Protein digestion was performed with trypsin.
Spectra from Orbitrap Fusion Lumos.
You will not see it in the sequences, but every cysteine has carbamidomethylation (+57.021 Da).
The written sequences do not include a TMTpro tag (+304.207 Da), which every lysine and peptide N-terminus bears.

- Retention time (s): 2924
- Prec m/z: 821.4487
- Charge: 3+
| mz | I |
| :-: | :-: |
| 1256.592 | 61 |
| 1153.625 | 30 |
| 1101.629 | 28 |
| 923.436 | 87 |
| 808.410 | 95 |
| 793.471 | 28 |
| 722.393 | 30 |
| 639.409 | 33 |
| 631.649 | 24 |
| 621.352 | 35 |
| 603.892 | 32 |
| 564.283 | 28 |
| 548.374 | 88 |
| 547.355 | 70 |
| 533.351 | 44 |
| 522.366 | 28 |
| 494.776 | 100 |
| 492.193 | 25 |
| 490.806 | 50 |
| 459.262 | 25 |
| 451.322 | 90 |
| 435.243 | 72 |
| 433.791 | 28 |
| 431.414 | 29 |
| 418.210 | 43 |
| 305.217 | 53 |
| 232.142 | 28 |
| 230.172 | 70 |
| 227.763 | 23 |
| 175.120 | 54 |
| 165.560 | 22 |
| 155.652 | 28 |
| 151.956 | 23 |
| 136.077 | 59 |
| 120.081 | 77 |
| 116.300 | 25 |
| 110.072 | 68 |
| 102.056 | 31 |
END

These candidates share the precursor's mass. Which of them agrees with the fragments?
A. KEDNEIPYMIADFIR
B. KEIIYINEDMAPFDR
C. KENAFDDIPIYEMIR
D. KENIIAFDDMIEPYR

Which one? D, KENIIAFDDMIEPYR.

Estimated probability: 99%
Explained peaks: 808.410 y6 | 923.436 y7 | 120.081 Imm-F | 435.243 y3 | 547.355 b4²⁺ | 1256.592 y10 | 136.077 Imm-Y | 175.120 y1 | 305.217 cleaved tag | 490.806 b3²⁺ | 418.210 y3-NH3 | 639.409 b6²⁺ | 603.892 b5²⁺ | 102.056 Imm-E | 564.283 y4 | 433.791 b2²⁺